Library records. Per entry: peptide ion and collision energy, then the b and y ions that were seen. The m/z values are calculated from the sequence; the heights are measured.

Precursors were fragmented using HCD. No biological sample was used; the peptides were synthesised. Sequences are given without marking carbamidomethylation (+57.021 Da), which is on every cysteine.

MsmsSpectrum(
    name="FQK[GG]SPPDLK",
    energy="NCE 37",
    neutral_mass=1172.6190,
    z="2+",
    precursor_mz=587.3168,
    data=[(147.113,35,"y1"),(260.197,46,"y2"),(276.134,12,"b2"),(375.224,6,"y3"),(449.753,1,"y7^2"),(472.277,23,"y4"),(518.272,14,"b3"),(569.329,100,"y5"),(605.304,8,"b4"),(656.361,33,"y6"),(702.357,1,"b5"),(898.499,11,"y7"),(914.437,1,"b7")]
)

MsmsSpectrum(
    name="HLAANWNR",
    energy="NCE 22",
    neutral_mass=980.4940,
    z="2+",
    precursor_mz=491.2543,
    data=[(175.119,2,"y1"),(251.150,66,"b2"),(322.187,6,"b3"),(393.224,3,"b4"),(589.284,4,"y4"),(660.321,14,"y5"),(731.358,100,"y6"),(844.442,30,"y7")]
)

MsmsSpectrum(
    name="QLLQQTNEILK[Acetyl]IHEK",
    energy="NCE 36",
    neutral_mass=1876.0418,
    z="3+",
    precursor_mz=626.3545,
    data=[(147.113,9,"y1"),(242.150,32,"b2"),(276.155,16,"y2"),(355.234,15,"b3"),(405.248,9,"y6^2"),(413.214,72,"y3"),(483.293,4,"b4"),(526.298,43,"y4"),(611.351,3,"b5"),(633.856,3,"y10^2"),(676.383,4,"b11^2"),(696.404,66,"y5"),(809.488,100,"y6"),(922.572,30,"y7"),(955.484,3,"b8"),(1051.615,13,"y8"),(1165.658,11,"y9"),(1266.705,10,"y10")]
)

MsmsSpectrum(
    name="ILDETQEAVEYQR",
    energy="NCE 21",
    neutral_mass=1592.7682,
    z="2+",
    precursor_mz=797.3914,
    data=[(175.119,17,"y1"),(227.175,38,"b2"),(303.178,25,"y2"),(342.202,21,"b3"),(466.241,50,"y3"),(471.245,21,"b4"),(562.273,4,"y9^2"),(572.293,17,"b5"),(595.283,100,"y4"),(684.307,17,"y11^2"),(694.352,46,"y5"),(700.351,21,"b6"),(740.849,17,"y12^2"),(765.389,58,"y6"),(829.394,21,"b7"),(894.432,42,"y7"),(900.431,21,"b8"),(999.499,29,"b9"),(1022.490,33,"y8"),(1123.538,25,"y9"),(1128.542,12,"b10"),(1252.580,8,"y10"),(1367.607,38,"y11")]
)